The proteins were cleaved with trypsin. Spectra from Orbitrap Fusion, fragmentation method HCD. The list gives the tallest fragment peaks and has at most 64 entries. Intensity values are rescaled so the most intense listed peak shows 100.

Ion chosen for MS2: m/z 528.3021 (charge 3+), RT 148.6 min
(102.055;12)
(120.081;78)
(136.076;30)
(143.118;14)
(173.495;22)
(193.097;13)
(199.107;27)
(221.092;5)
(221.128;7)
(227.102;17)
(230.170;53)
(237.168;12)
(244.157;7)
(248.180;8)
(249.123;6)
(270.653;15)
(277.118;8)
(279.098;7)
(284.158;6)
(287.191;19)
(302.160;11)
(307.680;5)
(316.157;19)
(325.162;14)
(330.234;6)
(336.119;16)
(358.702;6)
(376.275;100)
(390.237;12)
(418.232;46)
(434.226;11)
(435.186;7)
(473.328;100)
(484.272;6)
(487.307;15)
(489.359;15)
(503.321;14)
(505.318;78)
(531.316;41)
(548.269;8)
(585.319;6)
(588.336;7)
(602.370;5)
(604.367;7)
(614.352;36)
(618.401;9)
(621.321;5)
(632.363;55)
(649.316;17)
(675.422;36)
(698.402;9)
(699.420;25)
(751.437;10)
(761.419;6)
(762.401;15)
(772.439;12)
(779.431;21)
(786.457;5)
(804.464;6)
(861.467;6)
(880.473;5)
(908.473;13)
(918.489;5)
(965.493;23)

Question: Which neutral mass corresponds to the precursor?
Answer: Taking the proton mass 1.00728 off the m/z and then multiplying by 3 gives 1581.884 Da.

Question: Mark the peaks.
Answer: 376.275 -> y1 +K(tmt), 505.318 -> y2 +E, 618.401 -> y3 +L, 675.422 -> y4 +G, 804.464 -> y5 +E, 287.191 -> b1 +(tmt)-G, 418.232 -> b2 +M, 531.316 -> b3 +I, 632.363 -> b4 +T, 779.431 -> b5 +F, 908.473 -> b6 +E, 965.493 -> b7 +G, 487.307 -> y2-H2O, 244.157 -> y2-H2O 2+, 786.457 -> y5-H2O, 614.352 -> b4-H2O, 761.419 -> b5-H2O, 390.237 -> a2, 503.321 -> a3, 604.367 -> a4, 751.437 -> a5, 880.473 -> a6, 221.128 -> internal TF-CO, 249.123 -> internal TF, 277.118 -> internal FE, 435.186 -> internal TFEG, 102.055 -> immonium E, 120.081 -> immonium F, 230.170 -> cleaved tag

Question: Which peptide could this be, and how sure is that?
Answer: (tmt)-GMITFEGLEK(tmt)
Confidence: 0.99
Probably mixed in: (tmt)-GM(ox)NTLVGYDLVPEPK(tmt), charge 4, m/z 527.54; its peaks: 434.226 -> b2, 473.328 -> y2, 548.269 -> b3, 602.370 -> y3, 649.316 -> b4, 699.420 -> y4, 762.401 -> b5, 861.467 -> b6, 918.489 -> b7